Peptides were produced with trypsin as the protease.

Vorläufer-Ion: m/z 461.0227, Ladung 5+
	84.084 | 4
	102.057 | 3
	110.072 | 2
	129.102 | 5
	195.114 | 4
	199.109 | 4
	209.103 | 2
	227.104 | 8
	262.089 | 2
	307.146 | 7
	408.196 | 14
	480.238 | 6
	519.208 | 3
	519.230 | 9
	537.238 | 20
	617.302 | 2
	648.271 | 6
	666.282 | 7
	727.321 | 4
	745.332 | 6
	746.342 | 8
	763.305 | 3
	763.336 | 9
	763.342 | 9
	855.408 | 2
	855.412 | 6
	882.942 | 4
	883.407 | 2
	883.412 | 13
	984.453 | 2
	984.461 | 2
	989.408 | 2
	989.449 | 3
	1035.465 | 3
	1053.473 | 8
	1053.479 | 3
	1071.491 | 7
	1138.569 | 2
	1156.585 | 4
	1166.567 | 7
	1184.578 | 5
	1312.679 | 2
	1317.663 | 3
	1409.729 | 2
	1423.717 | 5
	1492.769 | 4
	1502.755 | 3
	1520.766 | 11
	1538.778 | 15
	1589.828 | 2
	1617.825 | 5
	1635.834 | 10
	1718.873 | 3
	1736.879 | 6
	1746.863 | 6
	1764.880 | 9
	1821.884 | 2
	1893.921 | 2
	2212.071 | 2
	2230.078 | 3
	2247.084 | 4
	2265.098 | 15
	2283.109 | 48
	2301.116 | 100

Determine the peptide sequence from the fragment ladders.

The uncharged mass of the precursor at m/z 461.0227 (5+) is 2300.077 Da.

From a start of water plus a proton (19.018), the y ions read from the C-terminal end:
y2 307.146: +288.128 = a gap (could be C(+57.02) + K, in either order)
y3 408.196: +101.050 = T
y4 537.238: +129.042 = E
y5 666.282: +129.044 = E
y6 763.336: +97.054 = P
y8 989.449: +226.113 = a gap (could be E + P, in either order)
y(n) 1317.663: +328.214 = a gap, left open
y(n) 1821.884: +504.221 = a gap, left open
y(n) 2230.078: +408.194 = a gap, left open
From the final y ion to the full peptide (MH+): 71.01 = A

With a proton (1.007) as the starting point, the b ladder from the N-terminus reads:
b2 209.103: +208.096 = a gap (could be A + H, in either order)
b4 480.238: +271.135 = a gap (could be D + R, in either order)
b5 617.302: +137.064 = H
b6 746.342: +129.040 = E
b7 883.407: +137.065 = H
b8 984.453: +101.046 = T
b9 1071.491: +87.038 = S
b10 1184.578: +113.087 = L/I
b11 1312.679: +128.101 = K
b12 1409.729: +97.050 = P
b13 1538.778: +129.049 = E
b14 1635.834: +97.056 = P
b15 1764.880: +129.046 = E
b16 1893.921: +129.041 = E
From the end of the b ladder to the whole peptide (MH+, less water): 389.15 = a gap, left open

Given the precursor mass, the b ion at 209.103 and the y ion at 2230.078 break bonds that are 137.09 apart: H

These singly charged ions give only part of the sequence: AH[gap 271.135]HEHTSLKPEPEET[gap 288.128]. Any L could be I.

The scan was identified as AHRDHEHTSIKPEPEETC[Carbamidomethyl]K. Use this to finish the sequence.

271.135: RD, 271.128 by calculation
288.128: C[Carbamidomethyl]K, 288.126 by calculation
Total: 2300.060 Da calculated, 2300.077 Da from the precursor.

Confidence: 99%
Labelled peaks:
84.084  imm K-NH3
102.057  imm E
110.072  imm H
129.102  y1-H2O
199.109  PE-CO internal
209.103  b2
227.104  PE internal
262.089  TC[Carbamidomethyl] internal
307.146  y2
408.196  y3
480.238  b4
519.208  DHEH internal
519.230  y4-H2O
537.238  y4
617.302  b5
648.271  y5-H2O
666.282  y5
745.332  y6-H2O
746.342  b6
763.336  y6
855.412  a7
882.942  b15^2
883.407  b7
984.453  b8
989.449  y8
1053.473  b9-H2O
1071.491  b9
1156.585  a10
1166.567  b10-H2O
1184.578  b10
1312.679  b11
1317.663  y11
1409.729  b12
1520.766  b13-H2O
1538.778  b13
1617.825  b14-H2O
1635.834  b14
1736.879  a15
1746.863  b15-H2O
1764.880  b15
1821.884  y15
1893.921  b16
2212.071  y18-H2O
2230.078  y18
2301.116  prec